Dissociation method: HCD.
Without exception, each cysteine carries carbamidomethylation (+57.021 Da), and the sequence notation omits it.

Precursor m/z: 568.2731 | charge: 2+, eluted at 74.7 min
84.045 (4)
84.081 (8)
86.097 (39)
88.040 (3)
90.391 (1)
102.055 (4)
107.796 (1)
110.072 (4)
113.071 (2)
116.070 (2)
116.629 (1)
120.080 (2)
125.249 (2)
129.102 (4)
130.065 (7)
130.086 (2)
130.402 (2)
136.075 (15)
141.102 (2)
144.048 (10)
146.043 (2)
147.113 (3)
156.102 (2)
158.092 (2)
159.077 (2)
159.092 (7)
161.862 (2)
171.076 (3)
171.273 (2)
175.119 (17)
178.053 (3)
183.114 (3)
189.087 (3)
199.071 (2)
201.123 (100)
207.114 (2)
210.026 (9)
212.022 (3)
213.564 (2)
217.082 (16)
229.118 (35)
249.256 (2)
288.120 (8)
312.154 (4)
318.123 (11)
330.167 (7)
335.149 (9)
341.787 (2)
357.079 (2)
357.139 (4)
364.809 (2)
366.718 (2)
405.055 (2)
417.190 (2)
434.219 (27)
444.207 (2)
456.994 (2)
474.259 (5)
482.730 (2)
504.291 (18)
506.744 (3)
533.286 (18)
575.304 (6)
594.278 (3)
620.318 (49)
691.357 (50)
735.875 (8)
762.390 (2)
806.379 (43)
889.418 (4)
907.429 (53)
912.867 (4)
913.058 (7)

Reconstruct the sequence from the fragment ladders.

Precursor m/z = 568.2731, charge = 2+, neutral mass = 1134.532 Da.

y series from the C-terminal end, starting value H2O + H+ (19.018):
y1 175.119: +156.101 = R
y2 335.149: +160.030 = C(+57.02)
y3 434.219: +99.070 = V
y4 533.286: +99.067 = V
y5 620.318: +87.032 = S
y6 691.357: +71.039 = A
y7 806.379: +115.022 = D
y8 907.429: +101.050 = T
MH+ exceeds the last y ion by 228.11, corresponding to a gap that could be D + L/I, or E + V, or M + P

Starting from a proton (1.007), the b series reads from the N-terminus:
b2 229.118: +228.111 = a gap that could be D + L/I, or E + V, or M + P
b3 330.167: +101.049 = T

Reading, N- to C-terminus: [228.111]TDASVVCR (unresolved stretches are given as masses).

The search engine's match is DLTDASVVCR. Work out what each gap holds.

The gap of 228.111 is DL, calculated 228.111.
Calculated mass 1134.534 Da; observed 1134.532 Da.

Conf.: secure, 99%
Identified fragments: imm. L/I = 86.097, a1+ = 88.040, y1-NH3+ = 158.092, internal AS = 159.077, y1+ = 175.119, internal TD-CO = 189.087, internal TD-H2O = 199.071, a2+ = 201.123, internal TD = 217.082, b2+ = 229.118, internal TDA = 288.120, b3-H2O+ = 312.154, y2-NH3+ = 318.123, b3+ = 330.167, y2+ = 335.149, y3-NH3+ = 417.190, y3+ = 434.219, y4+ = 533.286, y5+ = 620.318, y6+ = 691.357, y7+ = 806.379, y8-H2O+ = 889.418, y8+ = 907.429